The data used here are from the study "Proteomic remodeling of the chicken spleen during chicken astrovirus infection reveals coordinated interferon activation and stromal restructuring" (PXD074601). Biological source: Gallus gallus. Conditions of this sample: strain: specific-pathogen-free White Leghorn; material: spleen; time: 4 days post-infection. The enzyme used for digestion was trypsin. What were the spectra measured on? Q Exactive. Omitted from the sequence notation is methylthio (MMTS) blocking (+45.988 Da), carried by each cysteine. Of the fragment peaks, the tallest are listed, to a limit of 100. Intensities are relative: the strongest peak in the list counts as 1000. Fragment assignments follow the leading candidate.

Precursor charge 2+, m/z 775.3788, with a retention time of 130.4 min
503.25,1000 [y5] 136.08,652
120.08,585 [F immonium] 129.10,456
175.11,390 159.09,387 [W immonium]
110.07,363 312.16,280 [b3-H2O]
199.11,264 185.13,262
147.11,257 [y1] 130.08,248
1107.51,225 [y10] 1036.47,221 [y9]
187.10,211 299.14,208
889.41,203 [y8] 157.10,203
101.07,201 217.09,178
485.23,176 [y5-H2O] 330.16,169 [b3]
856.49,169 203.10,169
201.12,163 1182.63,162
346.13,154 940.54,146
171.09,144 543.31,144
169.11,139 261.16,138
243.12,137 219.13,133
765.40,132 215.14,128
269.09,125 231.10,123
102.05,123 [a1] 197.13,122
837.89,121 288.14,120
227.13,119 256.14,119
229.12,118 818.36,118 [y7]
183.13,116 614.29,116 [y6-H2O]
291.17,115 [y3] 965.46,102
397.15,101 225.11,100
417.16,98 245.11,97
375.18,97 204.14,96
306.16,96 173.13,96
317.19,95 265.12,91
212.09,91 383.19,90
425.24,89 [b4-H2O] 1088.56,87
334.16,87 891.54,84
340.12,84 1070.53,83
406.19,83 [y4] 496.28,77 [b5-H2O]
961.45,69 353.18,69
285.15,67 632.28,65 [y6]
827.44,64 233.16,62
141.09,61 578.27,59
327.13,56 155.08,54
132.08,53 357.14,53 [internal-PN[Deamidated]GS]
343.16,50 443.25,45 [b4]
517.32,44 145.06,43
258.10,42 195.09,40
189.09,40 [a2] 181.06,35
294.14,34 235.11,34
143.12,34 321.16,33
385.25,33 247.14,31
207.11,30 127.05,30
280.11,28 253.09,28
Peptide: ESIIAFAWEPN[Deamidated]GSK
Probability: 99%
Modifications: deamidation on N11
Formula: C71H104N16O23
Calculated monoisotopic mass: 1548.7460 Da
Mass error: -1.9 ppm
Explained intensity: 31%
Bonds covered: 10 of 13
Protein: Eukaryotic translation initiation factor 3 subunit B (EIF3B, A0A8V0ZC55)
Position in protein: 547-560
Stretches of unproven order: E1-I3, G12-S13